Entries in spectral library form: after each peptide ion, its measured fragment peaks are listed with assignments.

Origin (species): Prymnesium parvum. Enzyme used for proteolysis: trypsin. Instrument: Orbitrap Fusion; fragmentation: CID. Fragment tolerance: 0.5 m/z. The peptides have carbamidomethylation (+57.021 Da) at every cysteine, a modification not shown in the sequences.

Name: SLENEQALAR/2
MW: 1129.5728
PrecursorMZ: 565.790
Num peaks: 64
173.18 34 a2
175.13 25 y1
201.09 31 b2
244.14 8
245.11 8
246.20 79 y2
247.21 7
330.22 14 b3
359.26 49 y3
360.24 10 y3 iso1
365.70 13
366.26 7
385.29 23
415.28 7
430.32 38 y4
431.23 9 y4 iso1
444.18 13 b4
456.72 6 y8-H2O++
457.24 6
465.76 47 y8++
466.32 20
502.29 6
515.26 13
515.74 7
531.30 9
538.27 8
543.80 7
544.42 8
548.37 48
549.26 7
554.24 10
555.21 7
556.15 12
556.73 57
557.26 100 p-H2O++
557.77 19
558.32 44 y5
559.38 13 y5 iso1
560.06 10
573.30 12 b5
574.29 12
633.39 6
684.25 8 b6-NH3
687.42 17 y6
701.36 12 b6
730.39 7
746.45 22
755.31 19 b7-NH3
772.38 14 b7
801.45 51 y7
802.42 25 y7 iso1
867.41 6 b8-H2O
868.42 16 b8-NH3
869.22 8
885.50 23 b8
886.38 10 b8 iso1
887.42 7
913.43 9 y8-NH3
930.50 69 y8
931.45 28 y8 iso1
939.49 13 b9-NH3
956.56 25 b9
957.42 12 b9 iso1
966.50 6
Est. probability: 0.99

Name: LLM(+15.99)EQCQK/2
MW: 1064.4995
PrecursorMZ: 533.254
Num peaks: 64
199.21 26 a2
200.22 9
201.08 11
213.20 9
218.17 13
221.14 15
227.22 35 b2
230.21 28
231.22 10
233.12 14
240.14 9
259.14 9
261.09 8
298.22 9
316.11 19
333.20 19
343.29 14
359.23 65
360.05 14
369.14 12
374.25 32 b3
387.24 37
390.16 13
405.21 14
418.17 18 y3-NH3
420.13 40 y6++
420.65 15
434.15 12
435.24 13 y3
436.12 8
476.74 16 y7++
477.32 12
479.34 11
489.35 10
497.28 13
501.25 28
501.76 8
503.24 9 b4
511.58 8
515.28 92
516.23 23
524.35 34 p-H2O++
524.80 54
563.21 17 y4
631.33 10 b5
664.13 8
692.35 51 y5
693.42 23 y5 iso1
707.36 40
708.56 12
722.41 16
723.21 13
723.53 14
775.28 9
806.43 16
835.44 16
836.47 100
837.47 28
839.32 77 y6
839.84 8
840.35 33
865.39 8
919.58 18 b7
920.59 9 b7 iso1
Est. probability: 0.99

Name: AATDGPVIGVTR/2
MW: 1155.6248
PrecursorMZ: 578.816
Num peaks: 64
171.13 6
185.18 9
199.09 11
256.08 11
272.12 7
274.09 6
276.12 10 y2
284.09 5
355.36 7
375.13 5 y3
381.07 5
389.18 10
416.15 7 b5
432.25 20 y4
441.77 37
442.31 24
448.72 6
470.21 48
471.19 11
477.23 14
498.22 6
498.75 7
507.85 20 y10++
521.85 7
530.29 6
543.28 12 y11++
555.22 10
556.28 10
560.29 10
560.85 8
566.34 5
568.71 6
569.28 26
569.85 100 p-H2O++
573.23 5
599.35 11
600.41 5
601.29 11
612.33 5 b7
668.35 11
684.29 9
686.36 23
687.40 10
689.95 6
700.41 7
725.34 23 b8
725.79 5
741.39 10 y7
770.42 6
771.42 6
773.76 8
781.92 31
782.48 20 b9
798.64 13 y8
881.43 6 b10
882.52 19
883.68 8
913.45 8 y9
943.41 7
944.43 11
956.55 7
957.55 24
958.45 7
982.44 6 b11
Est. probability: 0.99

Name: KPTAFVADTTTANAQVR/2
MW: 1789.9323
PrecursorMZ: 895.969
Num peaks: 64
329.34 9
360.96 9
394.19 32
402.24 28 y3
446.23 12
474.41 10
489.32 9
490.10 11
493.27 9
517.33 11 a5
542.74 13
545.00 13
587.17 11 y5
607.43 9
644.42 17 b6
649.34 13
658.59 13
662.95 29
698.70 9
704.33 11
715.38 11 b7
722.79 9
740.93 9
744.70 11
746.43 10
750.31 12
760.57 10
768.34 11
769.22 14
793.60 9
803.62 19
804.30 19
805.35 17
805.66 13
812.39 18 b8-H2O
824.92 11
830.38 10 b8
832.24 21
833.48 15
836.30 10
842.18 9
852.33 10
860.42 19 y8
860.83 11
861.81 10
863.43 21
872.69 10
874.70 9
877.89 19
878.53 100
879.47 33
886.91 81 p-H2O++
887.43 28
887.83 16
888.18 12
961.46 20 y9
962.55 17
1147.47 46 y11
1205.65 13
1244.80 10
1246.58 16 y12
1247.63 10 y12 iso1
1368.87 9
1394.09 22
Est. probability: 0.99

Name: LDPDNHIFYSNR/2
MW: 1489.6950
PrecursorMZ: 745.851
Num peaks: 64
325.18 3
376.18 3 y3
396.17 4
464.24 2
467.23 7
468.17 2
521.23 2 y4-H2O
522.29 3 y4-NH3
525.86 2
526.37 3
532.24 6
538.29 4 b5-NH3
539.24 10 y4
548.30 2
555.23 2 b5
557.20 6
575.30 4
577.31 4
583.73 2
600.52 2
609.13 2
609.44 2
615.67 2
622.88 6
623.48 7
631.79 100 y10++
632.32 51
632.94 5
649.25 2
669.38 5 y5-NH3
680.31 3
686.32 16 y5
687.36 5 y5 iso1
689.34 3 y11++
689.77 3
692.32 3 b6
695.37 2
724.17 2
727.89 3
728.38 13
728.89 2
729.28 3
736.86 10 p-H2O++
737.33 17
737.83 6
740.37 4
779.35 3
799.38 7 y6
800.15 2
805.30 4 b7
805.66 3
811.41 6
882.43 3
916.50 20
917.51 6
936.55 4 y7
937.45 2 y7 iso1
952.38 2 b8
953.57 7
1050.53 3 y8
1115.54 3 b9
1117.65 3
1118.62 4
1263.47 2
Est. probability: 0.99